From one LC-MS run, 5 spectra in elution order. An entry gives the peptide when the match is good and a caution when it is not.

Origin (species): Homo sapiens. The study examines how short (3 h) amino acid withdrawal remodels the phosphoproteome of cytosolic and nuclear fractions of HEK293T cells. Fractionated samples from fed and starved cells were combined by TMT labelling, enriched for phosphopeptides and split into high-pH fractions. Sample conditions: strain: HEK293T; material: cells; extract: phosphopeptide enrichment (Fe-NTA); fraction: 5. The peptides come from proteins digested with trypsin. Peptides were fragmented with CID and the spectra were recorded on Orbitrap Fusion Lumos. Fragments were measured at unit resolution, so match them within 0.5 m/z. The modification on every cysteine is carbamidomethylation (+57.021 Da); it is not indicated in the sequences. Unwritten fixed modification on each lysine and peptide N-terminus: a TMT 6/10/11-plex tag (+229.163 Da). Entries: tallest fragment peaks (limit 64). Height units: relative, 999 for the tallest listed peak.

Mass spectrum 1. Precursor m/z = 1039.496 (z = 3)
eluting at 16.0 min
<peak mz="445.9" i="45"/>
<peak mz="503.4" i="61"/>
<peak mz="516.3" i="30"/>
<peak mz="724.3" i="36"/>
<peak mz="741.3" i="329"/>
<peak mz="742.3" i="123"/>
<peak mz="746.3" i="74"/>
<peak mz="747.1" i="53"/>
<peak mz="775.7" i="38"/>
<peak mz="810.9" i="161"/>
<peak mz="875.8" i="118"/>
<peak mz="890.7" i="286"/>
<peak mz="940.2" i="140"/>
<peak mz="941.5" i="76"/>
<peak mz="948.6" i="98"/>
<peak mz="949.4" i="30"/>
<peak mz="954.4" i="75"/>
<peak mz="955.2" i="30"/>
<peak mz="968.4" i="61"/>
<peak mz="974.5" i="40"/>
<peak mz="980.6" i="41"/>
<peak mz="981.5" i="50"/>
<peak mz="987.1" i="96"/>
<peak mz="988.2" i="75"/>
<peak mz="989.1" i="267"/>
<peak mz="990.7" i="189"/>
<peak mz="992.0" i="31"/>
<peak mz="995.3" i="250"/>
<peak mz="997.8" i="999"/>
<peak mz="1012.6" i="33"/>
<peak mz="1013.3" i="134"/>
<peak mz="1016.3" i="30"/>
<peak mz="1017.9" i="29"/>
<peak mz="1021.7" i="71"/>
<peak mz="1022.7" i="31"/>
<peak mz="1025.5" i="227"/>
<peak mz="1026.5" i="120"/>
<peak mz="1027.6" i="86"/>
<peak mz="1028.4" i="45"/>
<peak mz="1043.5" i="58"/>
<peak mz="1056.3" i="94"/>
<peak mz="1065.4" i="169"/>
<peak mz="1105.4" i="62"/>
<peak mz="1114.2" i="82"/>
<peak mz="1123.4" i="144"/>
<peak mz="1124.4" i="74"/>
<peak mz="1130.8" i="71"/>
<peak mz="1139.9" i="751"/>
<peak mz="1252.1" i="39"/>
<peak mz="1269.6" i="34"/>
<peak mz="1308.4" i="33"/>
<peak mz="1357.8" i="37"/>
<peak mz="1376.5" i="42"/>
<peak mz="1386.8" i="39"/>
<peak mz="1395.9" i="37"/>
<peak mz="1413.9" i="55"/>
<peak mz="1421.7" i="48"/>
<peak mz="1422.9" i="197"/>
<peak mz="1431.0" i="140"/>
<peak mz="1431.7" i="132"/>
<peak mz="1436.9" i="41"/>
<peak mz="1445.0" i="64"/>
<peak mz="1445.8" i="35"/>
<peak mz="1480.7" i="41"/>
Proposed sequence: GMKDDKEEEEDGTGS(ph)PQLNNR, probability 0.90; GMKDDKEEEEDGT(ph)GSPQLNNR, probability 0.05
Calculated mass: 3115.4738 Da | Share of listed intensity explained: 61% | Protein's organism: Homo sapiens
Ions assigned (first sequence): 503.4 [b5++], 516.3 [y4], 724.3 [y6-NH3], 741.3 [y6], 742.3 [y6 iso1], 746.3 [b7++], 810.9 [b8++], 875.8 [b9++], 890.7 [b4], 940.2 [b10++], 968.4 [y9-H3PO4], 997.8 [b11++], 1025.5 [y10-H3PO4], 1026.5 [y10-H3PO4 iso1], 1056.3 [y16++], 1065.4 [y17-H3PO4++], 1114.2 [y17++], 1123.4 [y10], 1124.4 [y10 iso1], 1139.9 [b15-H3PO4++], 1252.1 [b17-H3PO4++], 1269.6 [y12-H3PO4], 1357.8 [b18++], 1422.9 [b20-H3PO4++]

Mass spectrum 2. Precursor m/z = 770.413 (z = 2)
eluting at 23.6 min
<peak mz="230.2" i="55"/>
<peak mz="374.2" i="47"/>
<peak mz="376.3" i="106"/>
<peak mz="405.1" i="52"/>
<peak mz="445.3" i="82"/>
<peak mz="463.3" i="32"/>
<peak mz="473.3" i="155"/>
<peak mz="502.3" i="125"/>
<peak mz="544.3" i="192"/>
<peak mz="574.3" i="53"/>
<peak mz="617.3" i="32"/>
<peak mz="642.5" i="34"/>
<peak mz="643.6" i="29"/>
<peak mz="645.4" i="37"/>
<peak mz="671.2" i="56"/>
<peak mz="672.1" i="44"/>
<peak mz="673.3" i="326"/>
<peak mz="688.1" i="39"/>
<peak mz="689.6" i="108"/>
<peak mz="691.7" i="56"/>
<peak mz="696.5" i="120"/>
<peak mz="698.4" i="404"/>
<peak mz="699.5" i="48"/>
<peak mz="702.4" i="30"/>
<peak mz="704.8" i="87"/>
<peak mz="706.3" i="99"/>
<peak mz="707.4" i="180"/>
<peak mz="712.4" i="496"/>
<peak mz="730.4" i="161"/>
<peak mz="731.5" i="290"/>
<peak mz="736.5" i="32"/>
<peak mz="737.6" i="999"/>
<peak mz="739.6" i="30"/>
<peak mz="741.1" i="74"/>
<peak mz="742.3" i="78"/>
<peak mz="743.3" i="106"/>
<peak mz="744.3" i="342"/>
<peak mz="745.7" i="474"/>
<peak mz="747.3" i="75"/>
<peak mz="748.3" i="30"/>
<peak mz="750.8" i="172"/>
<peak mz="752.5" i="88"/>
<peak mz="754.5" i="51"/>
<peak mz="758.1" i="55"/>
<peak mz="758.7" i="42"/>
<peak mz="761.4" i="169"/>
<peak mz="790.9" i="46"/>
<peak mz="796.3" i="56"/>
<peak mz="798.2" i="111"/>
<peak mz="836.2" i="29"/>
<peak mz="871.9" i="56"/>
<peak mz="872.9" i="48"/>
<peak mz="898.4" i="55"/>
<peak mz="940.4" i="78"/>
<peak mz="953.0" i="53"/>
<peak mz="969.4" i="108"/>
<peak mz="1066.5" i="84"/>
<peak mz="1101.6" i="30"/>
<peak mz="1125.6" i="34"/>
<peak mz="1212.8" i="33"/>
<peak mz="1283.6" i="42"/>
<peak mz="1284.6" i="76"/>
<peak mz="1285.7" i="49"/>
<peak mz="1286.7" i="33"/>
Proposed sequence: SGVAEAPVGS(ph)K, probability 0.99
Calculated mass: 1538.8111 Da | Share of listed intensity explained: 32% | Protein's organism: Homo sapiens
Ions assigned: 374.2 [b2], 376.3 [y1], 445.3 [a3 or y2-H3PO4], 473.3 [b3], 502.3 [y3-H3PO4], 544.3 [b4], 645.4 [a5], 673.3 [b5], 698.4 [y5-H3PO4], 699.5 [y5-H3PO4 iso1], 744.3 [b6], 761.4 [precursor-H2O++], 898.4 [y7-H3PO4], 940.4 [b8], 969.4 [y8-H3PO4], 1066.5 [b10-H3PO4], 1125.6 [y10-H3PO4]

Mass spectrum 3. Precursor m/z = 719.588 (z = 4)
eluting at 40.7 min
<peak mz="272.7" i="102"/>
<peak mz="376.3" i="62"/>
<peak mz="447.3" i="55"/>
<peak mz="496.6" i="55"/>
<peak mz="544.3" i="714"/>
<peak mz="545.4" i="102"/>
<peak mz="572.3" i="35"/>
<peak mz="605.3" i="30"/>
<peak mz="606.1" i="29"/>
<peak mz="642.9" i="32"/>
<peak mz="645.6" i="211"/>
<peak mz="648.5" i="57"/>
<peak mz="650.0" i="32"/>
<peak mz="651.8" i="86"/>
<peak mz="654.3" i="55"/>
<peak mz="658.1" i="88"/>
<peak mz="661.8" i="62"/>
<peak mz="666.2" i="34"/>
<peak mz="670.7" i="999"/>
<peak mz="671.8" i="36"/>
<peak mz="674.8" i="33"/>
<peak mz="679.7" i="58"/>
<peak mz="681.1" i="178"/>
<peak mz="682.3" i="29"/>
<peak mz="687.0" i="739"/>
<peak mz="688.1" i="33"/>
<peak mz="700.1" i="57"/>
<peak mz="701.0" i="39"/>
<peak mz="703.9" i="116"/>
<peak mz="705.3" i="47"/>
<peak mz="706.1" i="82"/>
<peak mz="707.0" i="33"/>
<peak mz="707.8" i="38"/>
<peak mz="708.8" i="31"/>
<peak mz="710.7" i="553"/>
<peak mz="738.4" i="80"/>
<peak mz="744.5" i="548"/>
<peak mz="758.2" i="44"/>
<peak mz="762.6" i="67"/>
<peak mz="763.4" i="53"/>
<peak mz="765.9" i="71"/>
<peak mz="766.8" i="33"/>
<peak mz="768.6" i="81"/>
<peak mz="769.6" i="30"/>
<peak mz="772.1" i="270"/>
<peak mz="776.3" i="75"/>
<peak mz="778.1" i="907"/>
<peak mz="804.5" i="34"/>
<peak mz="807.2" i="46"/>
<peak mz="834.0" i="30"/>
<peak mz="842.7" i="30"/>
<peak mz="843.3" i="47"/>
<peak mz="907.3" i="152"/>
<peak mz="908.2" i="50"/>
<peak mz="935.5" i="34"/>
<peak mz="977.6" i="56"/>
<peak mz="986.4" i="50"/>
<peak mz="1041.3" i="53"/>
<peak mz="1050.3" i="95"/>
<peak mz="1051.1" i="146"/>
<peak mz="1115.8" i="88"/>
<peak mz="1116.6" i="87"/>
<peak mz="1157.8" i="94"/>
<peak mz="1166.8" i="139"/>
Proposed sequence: RASWAS(ph)ENGETDAEGTQMTPAK, probability 0.50; RAS(ph)WASENGETDAEGTQMTPAK, probability 0.35; RASWASENGET(ph)DAEGTQMTPAK, probability 0.15
Protein's organism: Homo sapiens
Ions assigned (first sequence): 272.7 [b3++ or y3++], 376.3 [y1], 447.3 [y2], 544.3 [y3 or b3], 645.6 [y4], 776.3 [y5], 804.5 [y13++], 907.3 [b14++], 986.4 [b16++], 1050.3 [b17++], 1115.8 [b18++], 1166.8 [y19++ or b19++]

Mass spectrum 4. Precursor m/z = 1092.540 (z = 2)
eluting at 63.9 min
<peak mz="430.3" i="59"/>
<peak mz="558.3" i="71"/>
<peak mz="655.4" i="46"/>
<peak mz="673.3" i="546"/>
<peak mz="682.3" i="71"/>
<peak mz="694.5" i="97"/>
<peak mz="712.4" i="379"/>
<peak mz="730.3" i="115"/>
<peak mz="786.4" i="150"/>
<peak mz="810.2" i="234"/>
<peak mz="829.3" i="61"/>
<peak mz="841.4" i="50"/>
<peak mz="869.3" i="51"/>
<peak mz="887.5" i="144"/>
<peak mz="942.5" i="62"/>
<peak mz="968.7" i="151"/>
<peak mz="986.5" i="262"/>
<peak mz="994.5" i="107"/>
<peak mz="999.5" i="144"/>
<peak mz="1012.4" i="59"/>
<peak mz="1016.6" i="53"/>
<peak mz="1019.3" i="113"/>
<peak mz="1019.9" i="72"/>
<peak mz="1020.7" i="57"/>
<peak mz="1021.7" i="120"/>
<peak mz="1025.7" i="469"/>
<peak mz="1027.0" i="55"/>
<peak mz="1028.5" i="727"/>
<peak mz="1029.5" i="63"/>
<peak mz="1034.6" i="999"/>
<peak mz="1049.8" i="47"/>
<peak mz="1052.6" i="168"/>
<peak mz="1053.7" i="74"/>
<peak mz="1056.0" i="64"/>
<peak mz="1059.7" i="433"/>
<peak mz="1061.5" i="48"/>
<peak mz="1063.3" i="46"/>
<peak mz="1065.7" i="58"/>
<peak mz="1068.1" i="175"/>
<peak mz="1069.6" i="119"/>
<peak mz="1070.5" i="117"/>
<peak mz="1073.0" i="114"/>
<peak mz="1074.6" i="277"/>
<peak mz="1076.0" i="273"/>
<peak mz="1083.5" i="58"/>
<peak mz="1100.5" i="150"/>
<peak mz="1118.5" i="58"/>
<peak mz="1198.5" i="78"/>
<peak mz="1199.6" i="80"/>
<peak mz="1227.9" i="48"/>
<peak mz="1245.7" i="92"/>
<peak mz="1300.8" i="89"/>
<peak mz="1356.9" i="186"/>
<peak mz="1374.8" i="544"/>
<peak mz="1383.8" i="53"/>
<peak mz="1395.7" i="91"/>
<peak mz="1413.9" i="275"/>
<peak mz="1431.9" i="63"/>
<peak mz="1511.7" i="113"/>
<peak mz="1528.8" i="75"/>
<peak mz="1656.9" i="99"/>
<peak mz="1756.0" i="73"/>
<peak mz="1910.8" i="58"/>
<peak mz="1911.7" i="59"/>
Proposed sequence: SIQDLTVTGTEPGQVSS(ph)R, probability 0.50; SIQDLTVTGTEPGQVS(ph)SR, probability 0.45
Protein's organism: Homo sapiens
Ions assigned (first sequence): 655.4 [b4-H2O], 673.3 [b4], 712.4 [y7-H3PO4], 786.4 [b5], 810.2 [y7], 841.4 [y8-H3PO4], 887.5 [b6], 942.5 [y9-H3PO4], 986.5 [b7], 999.5 [y10-H3PO4], 1069.6 [b8-H2O], 1083.5 [precursor-H2O++], 1100.5 [y11-H3PO4], 1198.5 [y11], 1199.6 [y12-H3PO4], 1245.7 [b10], 1374.8 [b11], 1511.7 [y14 or b13-NH3], 1656.9 [b14 or y16-H3PO4], 1756.0 [b15]

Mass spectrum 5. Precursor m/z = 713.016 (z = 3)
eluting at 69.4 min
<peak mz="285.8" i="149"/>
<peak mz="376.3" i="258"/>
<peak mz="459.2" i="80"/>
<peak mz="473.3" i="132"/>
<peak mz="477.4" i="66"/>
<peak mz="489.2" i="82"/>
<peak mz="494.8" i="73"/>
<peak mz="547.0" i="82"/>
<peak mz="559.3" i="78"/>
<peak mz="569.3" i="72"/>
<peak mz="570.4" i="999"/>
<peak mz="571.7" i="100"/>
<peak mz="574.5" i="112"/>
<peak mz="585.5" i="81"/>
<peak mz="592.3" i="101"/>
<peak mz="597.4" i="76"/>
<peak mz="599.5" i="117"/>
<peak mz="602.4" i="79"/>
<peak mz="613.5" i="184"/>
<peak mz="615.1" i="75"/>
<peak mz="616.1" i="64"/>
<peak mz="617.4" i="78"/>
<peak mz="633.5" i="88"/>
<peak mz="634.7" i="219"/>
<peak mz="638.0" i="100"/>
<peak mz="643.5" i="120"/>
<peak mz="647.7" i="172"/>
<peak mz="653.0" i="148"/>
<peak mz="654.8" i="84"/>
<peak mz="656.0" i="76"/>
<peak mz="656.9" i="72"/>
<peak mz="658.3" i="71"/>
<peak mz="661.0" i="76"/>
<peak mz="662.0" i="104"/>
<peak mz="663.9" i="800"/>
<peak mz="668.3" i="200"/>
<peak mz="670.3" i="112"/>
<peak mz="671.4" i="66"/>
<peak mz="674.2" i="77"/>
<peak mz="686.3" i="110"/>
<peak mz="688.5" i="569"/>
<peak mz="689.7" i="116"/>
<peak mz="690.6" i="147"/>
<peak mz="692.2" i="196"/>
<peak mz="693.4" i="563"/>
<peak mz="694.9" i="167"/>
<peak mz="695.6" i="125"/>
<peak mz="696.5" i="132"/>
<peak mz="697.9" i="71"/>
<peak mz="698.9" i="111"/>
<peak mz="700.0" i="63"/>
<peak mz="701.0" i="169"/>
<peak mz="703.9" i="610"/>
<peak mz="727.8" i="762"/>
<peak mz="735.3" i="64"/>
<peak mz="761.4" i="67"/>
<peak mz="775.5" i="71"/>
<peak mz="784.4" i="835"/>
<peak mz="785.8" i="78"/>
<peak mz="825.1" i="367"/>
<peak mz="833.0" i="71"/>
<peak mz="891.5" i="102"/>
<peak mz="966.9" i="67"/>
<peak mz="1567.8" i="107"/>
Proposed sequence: S(ph)GGEQAQDWDALPPK, probability 0.90
Calculated mass: 2136.0294 Da | Share of listed intensity explained: 35% | Protein's organism: Homo sapiens
Ions assigned: 285.8 [y3++], 376.3 [y1], 473.3 [y2], 570.4 [y3], 634.7 [b9++], 643.5 [b10-H3PO4++], 670.3 [b5-H3PO4], 692.2 [b10++], 727.8 [b11++], 735.3 [b12-H3PO4++], 775.5 [b12-H2O++], 784.4 [b12++], 1567.8 [b12]